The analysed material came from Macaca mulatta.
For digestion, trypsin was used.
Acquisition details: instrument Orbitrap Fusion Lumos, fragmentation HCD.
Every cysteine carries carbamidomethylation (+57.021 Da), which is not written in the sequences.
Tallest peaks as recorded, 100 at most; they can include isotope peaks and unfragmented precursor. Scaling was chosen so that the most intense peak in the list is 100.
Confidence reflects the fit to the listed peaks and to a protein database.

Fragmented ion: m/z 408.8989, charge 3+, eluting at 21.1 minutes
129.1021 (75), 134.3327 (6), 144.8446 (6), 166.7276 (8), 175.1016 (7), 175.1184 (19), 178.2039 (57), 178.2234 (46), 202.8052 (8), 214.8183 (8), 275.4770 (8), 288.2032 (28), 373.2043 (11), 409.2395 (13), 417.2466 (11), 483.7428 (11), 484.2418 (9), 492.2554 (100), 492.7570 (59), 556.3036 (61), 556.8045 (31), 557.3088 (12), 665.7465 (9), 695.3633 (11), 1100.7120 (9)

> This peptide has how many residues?
Its length is 10 residues.

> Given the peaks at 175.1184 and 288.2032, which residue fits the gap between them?
Taking the difference yields 113.0848, in agreement with leucine or isoleucine (L/I), residue mass 113.0841.

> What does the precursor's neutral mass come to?
1223.675 Da; that is (m/z − 1.00728) times 3.

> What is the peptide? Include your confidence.
IKHRTGDEIR
Match confidence: 99%
Other possibilities: none found

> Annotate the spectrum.
492.26 → y8^2+
556.30 → y9^2+
492.76 → y8^2+ 13C
556.80 → y9^2+ 13C
288.20 → y2
175.12 → y1
557.31 → y9^2+ 13C2
483.74 → y8-NH3^2+
417.25 → y3
484.24 → y8-NH3^2+ 13C